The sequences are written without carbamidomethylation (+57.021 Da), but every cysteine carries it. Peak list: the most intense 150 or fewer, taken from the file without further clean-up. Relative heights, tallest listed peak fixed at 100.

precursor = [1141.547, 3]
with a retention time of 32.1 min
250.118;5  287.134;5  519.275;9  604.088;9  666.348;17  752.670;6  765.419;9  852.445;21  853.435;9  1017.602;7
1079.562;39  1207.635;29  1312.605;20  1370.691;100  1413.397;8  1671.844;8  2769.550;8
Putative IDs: {"VTHPISEDYGNVFEYGMIYQNLSVFSGLDK": "very likely"}
PTMs: none | Formula: C156H228N36O49S | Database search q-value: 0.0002
Ion assignments: 1370.691 y12 | 1079.562 y10 | 1207.635 y11 | 852.445 y8 | 1312.605 b12 | 666.348 y6 | 519.275 y5 | 765.419 y7 | 1671.844 y15

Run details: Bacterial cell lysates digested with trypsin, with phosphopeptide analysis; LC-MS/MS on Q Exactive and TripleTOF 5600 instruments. Sample conditions: organism: Helicobacter pylori. Proteolysis: trypsin.